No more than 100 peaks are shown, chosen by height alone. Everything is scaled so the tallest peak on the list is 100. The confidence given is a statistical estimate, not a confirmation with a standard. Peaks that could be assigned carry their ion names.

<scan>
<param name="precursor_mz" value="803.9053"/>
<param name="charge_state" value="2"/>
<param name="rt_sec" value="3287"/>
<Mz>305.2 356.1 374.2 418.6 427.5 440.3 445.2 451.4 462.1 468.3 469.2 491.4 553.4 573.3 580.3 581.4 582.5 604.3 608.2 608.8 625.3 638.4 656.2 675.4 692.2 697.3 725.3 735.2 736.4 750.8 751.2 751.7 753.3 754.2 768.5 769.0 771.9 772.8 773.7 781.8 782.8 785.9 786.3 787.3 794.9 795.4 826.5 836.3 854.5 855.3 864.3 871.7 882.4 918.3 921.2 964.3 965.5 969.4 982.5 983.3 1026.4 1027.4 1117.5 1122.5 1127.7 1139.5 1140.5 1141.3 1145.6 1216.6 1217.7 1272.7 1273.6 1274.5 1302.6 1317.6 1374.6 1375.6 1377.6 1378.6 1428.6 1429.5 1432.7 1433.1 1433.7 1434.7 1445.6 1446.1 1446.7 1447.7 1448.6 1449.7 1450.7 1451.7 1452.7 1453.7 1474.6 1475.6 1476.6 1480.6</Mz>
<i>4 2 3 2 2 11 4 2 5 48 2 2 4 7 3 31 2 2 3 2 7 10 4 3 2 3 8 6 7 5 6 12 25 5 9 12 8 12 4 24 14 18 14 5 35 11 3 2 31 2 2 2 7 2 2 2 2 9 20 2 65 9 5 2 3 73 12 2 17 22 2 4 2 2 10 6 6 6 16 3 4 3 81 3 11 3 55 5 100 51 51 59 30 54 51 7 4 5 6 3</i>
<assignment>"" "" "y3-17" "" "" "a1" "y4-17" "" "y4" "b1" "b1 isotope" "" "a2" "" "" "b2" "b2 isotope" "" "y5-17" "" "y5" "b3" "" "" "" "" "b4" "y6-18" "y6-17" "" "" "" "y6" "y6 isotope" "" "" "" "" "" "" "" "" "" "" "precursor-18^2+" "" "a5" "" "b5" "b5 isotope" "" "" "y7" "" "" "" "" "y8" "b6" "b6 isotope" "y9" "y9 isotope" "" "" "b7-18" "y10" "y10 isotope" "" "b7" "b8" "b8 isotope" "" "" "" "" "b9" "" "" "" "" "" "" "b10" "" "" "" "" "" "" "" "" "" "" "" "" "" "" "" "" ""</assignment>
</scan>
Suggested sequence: [TMTpro]-YLGSEQYATDR
P(correct): 99%
Other contenders: n/a
Chemical formula: C64[13C]7H108N16[15N]2O24
Theoretical neutral mass: 1605.7959 Da
Error: +0.1 ppm
Matched intensity: 43%
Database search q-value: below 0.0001
Order not shown by the fragments: none

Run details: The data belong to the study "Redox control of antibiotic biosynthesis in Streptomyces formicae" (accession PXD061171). Sample organism: Streptomyces formicae. Sample conditions: material: whole-cell biomass; medium: SFM agar; time: 5 days growth. The peptides result from digestion with trypsin. How were the spectra acquired? On Orbitrap Eclipse, using CID. Fragment m/z values are accurate only to about 0.5.